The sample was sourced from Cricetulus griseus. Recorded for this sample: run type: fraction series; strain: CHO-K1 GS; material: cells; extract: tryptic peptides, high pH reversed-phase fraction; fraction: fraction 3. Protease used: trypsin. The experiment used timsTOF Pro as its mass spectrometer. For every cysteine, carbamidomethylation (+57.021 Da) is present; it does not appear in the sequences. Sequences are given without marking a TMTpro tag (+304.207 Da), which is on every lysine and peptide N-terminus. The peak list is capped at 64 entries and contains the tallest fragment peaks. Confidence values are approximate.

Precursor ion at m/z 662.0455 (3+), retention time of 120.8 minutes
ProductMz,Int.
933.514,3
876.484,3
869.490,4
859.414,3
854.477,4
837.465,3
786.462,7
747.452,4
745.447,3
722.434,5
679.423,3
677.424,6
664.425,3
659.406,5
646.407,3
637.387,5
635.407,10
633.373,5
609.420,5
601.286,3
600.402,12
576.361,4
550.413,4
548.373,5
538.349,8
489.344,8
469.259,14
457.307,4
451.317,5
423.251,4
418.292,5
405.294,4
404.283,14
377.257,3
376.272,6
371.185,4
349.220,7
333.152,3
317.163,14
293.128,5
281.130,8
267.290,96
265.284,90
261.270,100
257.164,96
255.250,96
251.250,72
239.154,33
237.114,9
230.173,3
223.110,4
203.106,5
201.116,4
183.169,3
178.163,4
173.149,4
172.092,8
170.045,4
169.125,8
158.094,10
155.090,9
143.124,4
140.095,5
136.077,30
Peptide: VPVGETFLDSPSK
Posterior probability: 90%
Formula: C78[13C]14H148N16[15N]4O27
Calculated mass: 1983.1174 Da
Bonds covered: 8 of 12
Neutral mass: 1983.115 Da
Order taken from the database: P2-V3, G4-E5, T6-L8
Interpreted peaks: b1 404.283; b3 600.402; y3 635.407; y2 538.349; b5 786.462; y4 722.434; y1 451.317; b6-H2O 869.490; y6-NH3 933.514; y5 837.465